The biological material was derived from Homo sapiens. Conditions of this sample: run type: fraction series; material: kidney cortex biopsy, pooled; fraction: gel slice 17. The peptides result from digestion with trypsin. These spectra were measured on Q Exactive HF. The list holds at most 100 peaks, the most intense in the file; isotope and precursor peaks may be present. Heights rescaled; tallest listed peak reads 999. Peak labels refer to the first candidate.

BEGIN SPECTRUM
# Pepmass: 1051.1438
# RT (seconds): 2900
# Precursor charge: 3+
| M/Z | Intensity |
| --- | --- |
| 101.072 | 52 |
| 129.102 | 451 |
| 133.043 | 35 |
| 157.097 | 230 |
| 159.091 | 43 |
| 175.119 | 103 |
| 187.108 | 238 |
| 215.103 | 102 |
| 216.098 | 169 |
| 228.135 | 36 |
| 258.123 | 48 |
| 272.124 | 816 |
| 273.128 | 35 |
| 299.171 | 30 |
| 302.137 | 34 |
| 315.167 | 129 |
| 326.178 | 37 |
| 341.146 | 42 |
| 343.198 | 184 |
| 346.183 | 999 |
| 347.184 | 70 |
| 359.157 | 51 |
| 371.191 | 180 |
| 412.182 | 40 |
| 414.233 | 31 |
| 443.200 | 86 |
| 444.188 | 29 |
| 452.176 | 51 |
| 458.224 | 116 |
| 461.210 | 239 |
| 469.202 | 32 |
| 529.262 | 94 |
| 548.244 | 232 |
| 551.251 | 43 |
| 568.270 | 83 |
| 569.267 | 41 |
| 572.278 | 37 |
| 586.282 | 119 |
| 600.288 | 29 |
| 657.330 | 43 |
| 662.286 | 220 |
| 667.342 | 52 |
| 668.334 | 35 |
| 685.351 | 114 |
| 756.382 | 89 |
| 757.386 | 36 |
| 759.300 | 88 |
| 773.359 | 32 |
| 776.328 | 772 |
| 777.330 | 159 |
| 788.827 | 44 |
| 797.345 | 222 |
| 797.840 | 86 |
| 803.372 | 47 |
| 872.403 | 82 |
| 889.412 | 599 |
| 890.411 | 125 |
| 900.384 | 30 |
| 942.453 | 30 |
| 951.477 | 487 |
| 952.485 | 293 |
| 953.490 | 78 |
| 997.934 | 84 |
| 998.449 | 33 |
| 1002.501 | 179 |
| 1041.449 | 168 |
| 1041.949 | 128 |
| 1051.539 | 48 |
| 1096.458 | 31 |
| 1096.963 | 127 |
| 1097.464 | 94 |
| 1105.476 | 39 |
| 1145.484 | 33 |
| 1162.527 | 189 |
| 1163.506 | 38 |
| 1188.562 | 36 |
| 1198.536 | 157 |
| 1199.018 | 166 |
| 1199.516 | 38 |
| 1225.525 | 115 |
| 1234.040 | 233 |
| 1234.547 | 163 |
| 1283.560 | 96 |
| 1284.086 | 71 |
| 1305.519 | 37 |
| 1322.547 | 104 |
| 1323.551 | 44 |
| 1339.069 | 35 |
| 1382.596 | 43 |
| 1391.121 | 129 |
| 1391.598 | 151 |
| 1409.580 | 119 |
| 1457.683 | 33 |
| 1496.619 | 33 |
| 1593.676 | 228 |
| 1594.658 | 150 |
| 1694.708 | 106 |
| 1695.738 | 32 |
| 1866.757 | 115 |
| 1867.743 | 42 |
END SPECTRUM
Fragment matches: {"175.119": "y1", "346.183": "y3", "461.210": "y4", "548.244": "y5", "662.286": "y6", "776.328": "y7", "889.412": "y8", "1002.501": "y9", "1162.527": "y10", "1322.547": "y11", "1409.580": "y12", "1496.619": "y13", "1593.676": "y14", "797.345": "y14(2+)", "1694.708": "y15", "1866.757": "y17", "997.934": "y18(2+)", "1041.449": "y19(2+)", "1105.476": "y20(2+)", "1198.536": "y21(2+)", "1234.040": "y22(2+)", "1283.560": "y23(2+)", "1391.121": "y25(2+)", "157.097": "b2", "272.124": "b3", "371.191": "b4", "458.224": "b5", "586.282": "b6", "685.351": "b7", "756.382": "b8", "942.453": "b9", "1457.683": "b14", "1188.562": "b22(2+)", "443.200": "y4-18", "444.188": "y4-17", "759.300": "y7-17", "1145.484": "y10-17", "1305.519": "y11-17", "1391.598": "y12-18", "788.827": "y14-17(2+)", "1096.963": "y20-17(2+)", "1225.525": "y22-17(2+)", "1339.069": "y24-17(2+)", "1382.596": "y25-17(2+)", "568.270": "b6-18", "667.342": "b7-18", "668.334": "b7-17", "129.102": "a2", "343.198": "a4", "187.108": "int VS", "215.103": "int VD", "216.098": "int SQ", "228.135": "int QV", "258.123": "int AW", "299.171": "int QVA", "302.137": "int DVS", "315.167": "int VSQ", "414.233": "int VSQV", "101.072": "Q immonium", "133.043": "C(cam) immonium", "159.091": "W immonium", "273.128": "b3 M+1", "347.184": "y3 M+1", "757.386": "b8 M+1", "777.330": "y7 M+1", "797.840": "y14(2+) M+1", "890.411": "y8 M+1", "1041.949": "y19(2+) M+1", "1097.464": "y20-17(2+) M+1", "1234.547": "y22(2+) M+1", "1323.551": "y11 M+1"}
Assignment: GVDVSQVAWQSKGDTPSSC[+57.0215]C[+57.0215]IINNSN[+0.9840]GNR
Probability: 99%
Modifications: carbamidomethylation on C19, carbamidomethylation on C20 and deamidation on N26
Formula: C127H203N41O49S2
Precursor error: +0.0 ppm
Intensity explained: 83%
Cleavages seen: 25 of 28
Protein match: Ketohexokinase (KHK, P50053)
Taxon: Homo sapiens
Precursor neutral mass: 3150.410 Da